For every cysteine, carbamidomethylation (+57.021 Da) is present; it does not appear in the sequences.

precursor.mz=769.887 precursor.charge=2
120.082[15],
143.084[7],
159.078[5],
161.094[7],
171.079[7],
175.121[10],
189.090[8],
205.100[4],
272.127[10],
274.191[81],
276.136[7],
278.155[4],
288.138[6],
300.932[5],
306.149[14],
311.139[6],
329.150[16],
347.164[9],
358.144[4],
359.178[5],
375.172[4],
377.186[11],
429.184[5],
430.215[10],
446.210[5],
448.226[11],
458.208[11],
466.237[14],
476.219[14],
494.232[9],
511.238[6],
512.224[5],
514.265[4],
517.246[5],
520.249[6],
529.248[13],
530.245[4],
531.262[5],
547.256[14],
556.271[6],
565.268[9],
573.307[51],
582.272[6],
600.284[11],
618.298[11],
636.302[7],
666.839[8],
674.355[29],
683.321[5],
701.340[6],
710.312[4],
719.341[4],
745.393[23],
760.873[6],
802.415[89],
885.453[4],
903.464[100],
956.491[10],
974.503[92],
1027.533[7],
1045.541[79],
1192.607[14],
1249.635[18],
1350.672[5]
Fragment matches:
120.082,imm(F)
143.084,int AA
159.078,int TG
161.094,a(2)
171.079,b(2)-H2O
175.121,y(1)
189.090,b(2)
205.100,int GF
272.127,b(3)-H2O
274.191,y(2)
276.136,int GFA
288.138,int TGF-H2O
306.149,int TGF
329.150,b(4)-H2O
347.164,b(4)
377.186,int TGFA
466.237,a(5)
476.219,b(5)-H2O
494.232,b(5)
514.265,y(11)-H2O 2+
547.256,b(6)-H2O
565.268,b(6)
573.307,y(5)
618.298,b(7)-H2O
636.302,b(7)
666.839,y(14)-H2O 2+
674.355,y(6)
719.341,b(8)-H2O
745.393,y(7)
760.873,p-H2O 2+
802.415,y(8)
885.453,y(9)-H2O
903.464,y(9)
956.491,y(10)-H2O
974.503,y(10)
1027.533,y(11)-H2O
1045.541,y(11)
1192.607,y(12)
1249.635,y(13)
1350.672,y(14)
First choice: TSTGFAATGATPSDVR
Conf.: confident
Competing matches: n/a
Molecular formula: C64H103N19O25; Calculated mass: 1537.7372 Da; Matched intensity: 85%; Backbone bonds with an ion: 12 of 15; Observed mass: 1537.759 Da; Order not fixed by the main ion series: T1-S2, P12-D14

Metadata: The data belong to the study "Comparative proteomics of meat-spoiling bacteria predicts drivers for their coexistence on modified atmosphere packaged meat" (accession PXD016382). Recorded for this sample: material: bacterial cells; medium: meat simulation medium; time: exponential growth phase. The protein sample was treated with trypsin for digestion. Precursors were fragmented using HCD; instrument: Q Exactive HF-X.